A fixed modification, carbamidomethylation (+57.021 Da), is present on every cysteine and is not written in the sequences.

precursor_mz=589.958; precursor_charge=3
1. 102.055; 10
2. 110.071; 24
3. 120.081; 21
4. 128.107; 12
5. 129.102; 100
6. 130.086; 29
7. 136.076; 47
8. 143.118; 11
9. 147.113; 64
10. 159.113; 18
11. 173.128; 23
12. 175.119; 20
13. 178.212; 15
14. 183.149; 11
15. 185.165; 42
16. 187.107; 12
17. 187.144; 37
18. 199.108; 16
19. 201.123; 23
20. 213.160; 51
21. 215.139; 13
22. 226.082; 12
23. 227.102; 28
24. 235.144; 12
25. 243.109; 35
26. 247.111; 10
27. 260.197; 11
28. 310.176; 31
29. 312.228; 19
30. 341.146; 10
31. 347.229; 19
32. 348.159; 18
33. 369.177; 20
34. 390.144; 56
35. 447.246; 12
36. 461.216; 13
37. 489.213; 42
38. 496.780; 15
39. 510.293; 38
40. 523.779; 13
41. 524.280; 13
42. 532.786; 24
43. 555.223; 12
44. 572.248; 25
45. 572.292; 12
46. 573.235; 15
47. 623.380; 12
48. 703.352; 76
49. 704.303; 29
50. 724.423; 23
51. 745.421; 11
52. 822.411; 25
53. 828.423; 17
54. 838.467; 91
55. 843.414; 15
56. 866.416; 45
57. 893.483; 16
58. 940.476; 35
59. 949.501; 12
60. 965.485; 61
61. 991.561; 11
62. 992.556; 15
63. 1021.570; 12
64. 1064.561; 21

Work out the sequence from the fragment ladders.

A precursor at m/z 589.958 with charge 3+ means a neutral mass of 1766.852 Da.

Beginning at water plus a proton (19.018), read the y ions from the C-terminus:
y1 147.113: +128.095 = K
y2 260.197: +113.084 = L/I
y3 347.229: +87.032 = S
y4 510.293: +163.064 = Y
y5 623.380: +113.087 = L/I
y6 724.423: +101.043 = T
y7 838.467: +114.044 = N
y9 1064.561: +226.094 = possibly E + P
MH+ - last y ion: 703.30 = a gap, left open

From a start of one proton (1.007), the b ions read from the N-terminal end:
b2 243.109: +242.102 = possibly N + Q
b3 390.144: +147.035 = M(+15.99)
b4 489.213: +99.069 = V
b6 704.303: +215.090 = possibly N + T, or Q + S

Result: [242.102]M[Oxidation]V[215.090][226.094]NTLYSLK, incomplete where a mass is shown. L = Leu or Ile.

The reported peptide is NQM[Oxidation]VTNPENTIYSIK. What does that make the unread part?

242.102: NQ, 242.102 by calculation
215.090: TN, 215.091 by calculation
226.094: PE, 226.095 by calculation
Calculated mass 1766.851 Da; observed 1766.852 Da.

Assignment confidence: 99%
Peak assignments: 102.055 = imm(E); 129.102 = y1-H2O; 130.086 = y1-NH3; 136.076 = imm(Y); 147.113 = y1; 226.082 = b2-NH3; 243.109 = b2; 260.197 = y2; 341.146 = internal NPE; 347.229 = y3; 348.159 = internal M[Oxidation]VT; 390.144 = b3; 461.216 = a4; 489.213 = b4; 510.293 = y4; 523.779 = y9-H2O++; 524.280 = y9-H2O++ 13C; 532.786 = y9++; 572.248 = b5-H2O; 573.235 = b5-NH3; 623.380 = y5; 704.303 = b6; 724.423 = y6; 838.467 = y7; 949.501 = y8-H2O; 1064.561 = y9